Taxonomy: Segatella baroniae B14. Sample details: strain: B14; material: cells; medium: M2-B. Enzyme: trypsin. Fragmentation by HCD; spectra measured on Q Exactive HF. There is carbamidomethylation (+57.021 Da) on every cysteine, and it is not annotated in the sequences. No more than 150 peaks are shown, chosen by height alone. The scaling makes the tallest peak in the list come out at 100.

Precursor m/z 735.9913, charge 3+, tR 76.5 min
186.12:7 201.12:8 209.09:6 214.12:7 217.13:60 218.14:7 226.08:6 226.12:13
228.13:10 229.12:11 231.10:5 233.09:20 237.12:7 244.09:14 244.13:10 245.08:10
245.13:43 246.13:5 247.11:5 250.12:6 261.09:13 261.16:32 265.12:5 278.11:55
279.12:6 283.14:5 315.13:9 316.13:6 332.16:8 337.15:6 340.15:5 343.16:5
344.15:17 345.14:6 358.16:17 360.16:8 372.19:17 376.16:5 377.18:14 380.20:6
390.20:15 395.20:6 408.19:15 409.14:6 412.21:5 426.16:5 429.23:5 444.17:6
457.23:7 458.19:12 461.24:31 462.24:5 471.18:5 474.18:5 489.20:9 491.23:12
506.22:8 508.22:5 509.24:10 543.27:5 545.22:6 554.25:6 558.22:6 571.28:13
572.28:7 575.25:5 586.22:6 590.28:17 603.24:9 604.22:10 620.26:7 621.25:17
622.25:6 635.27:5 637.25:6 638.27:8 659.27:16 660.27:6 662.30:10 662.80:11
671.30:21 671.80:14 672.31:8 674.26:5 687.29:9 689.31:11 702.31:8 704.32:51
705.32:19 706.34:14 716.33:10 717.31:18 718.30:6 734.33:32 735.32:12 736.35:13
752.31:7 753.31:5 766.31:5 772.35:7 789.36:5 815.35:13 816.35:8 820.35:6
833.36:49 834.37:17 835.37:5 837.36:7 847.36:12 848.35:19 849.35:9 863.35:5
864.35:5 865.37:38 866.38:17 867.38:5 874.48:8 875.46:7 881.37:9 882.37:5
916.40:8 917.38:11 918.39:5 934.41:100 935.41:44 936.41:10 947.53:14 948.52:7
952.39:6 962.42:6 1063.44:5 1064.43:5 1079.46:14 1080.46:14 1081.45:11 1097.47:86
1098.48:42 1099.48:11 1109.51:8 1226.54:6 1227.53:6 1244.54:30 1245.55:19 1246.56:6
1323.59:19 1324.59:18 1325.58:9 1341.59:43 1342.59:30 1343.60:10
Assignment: YNVEDLMPFYTENEAENK - 0.99
PTMs: none
Elemental formula: C97H140N22O35S
Calculated mass: 2204.9572 Da
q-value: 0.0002
From protein: Putative lipoprotein (PBR_1095, D8E006)
Taxon: Segatella baroniae
Order not fixed by the main ion series: Y1-N2, N17-K18
Marked peaks: internal-NV-CO (186.12); internal-VE-CO (201.12); internal-NV (214.12); internal-PF-CO (217.13); internal-PF-CO 13C (218.14); internal-EN-H2O (226.08); internal-VE (229.12); internal-TE (231.10); internal-YT-CO (237.12); internal-EN (244.09); y2-NH3 (244.13); internal-ED (245.08); internal-PF (245.13); internal-PF 13C (246.13); internal-YT-H2O (247.11); a2 (250.12); b2-NH3 (261.09); y2 (261.16); internal-YT (265.12); b2 (278.11); b2 13C (279.12); internal-NEA (315.13); internal-EDL-H2O (340.15); internal-NVE (343.16); internal-VED (344.15); internal-TEN (345.14); internal-EDL (358.16); b3-NH3 (360.16); y3-H2O (372.19); b3 (377.18); y3 (390.20); internal-PFY (408.19); internal-VEDL (457.23); internal-NVED (458.19); y4 (461.24); b4-NH3 (489.20); b4 (506.22); internal-PFYT (509.24); y5 (590.28); b5-H2O (603.24); b5 (621.25); b5 13C (622.25); y11-H2O 2+ (662.30); y11-H2O 2+ 13C (662.80); y11 2+ (671.30); y11 2+ 13C (671.80); y11 2+ 13C2 (672.31); y6-NH3 (687.29); y6 (704.32); y6 13C (705.32); a6 (706.34); b6-H2O (716.33); b6-NH3 (717.31); b6 (734.33); y7-H2O (815.35); y7 (833.36); y7 13C (834.37); y7 13C2 (835.37); b7-H2O (847.36); b7-NH3 (848.35); b7-NH3 13C (849.35); b7 (865.37); b7 13C (866.38); b7 13C2 (867.38); y8-H2O (916.40); y8-NH3 (917.38); y8-NH3 13C (918.39); y8 (934.41); y8 13C (935.41); y8 13C2 (936.41); b8 (962.42); y9-H2O (1079.46); y9-NH3 (1080.46); y9 (1097.47); y9 13C (1098.48); y9 13C2 (1099.48); b9 (1109.51); y10-H2O (1226.54); y10-H2O 13C (1227.53); y10 (1244.54); y10 13C (1245.55); y11-H2O (1323.59); y11-H2O 13C (1324.59); y11-H2O 13C2 (1325.58); y11 (1341.59); y11 13C (1342.59); y11 13C2 (1343.60)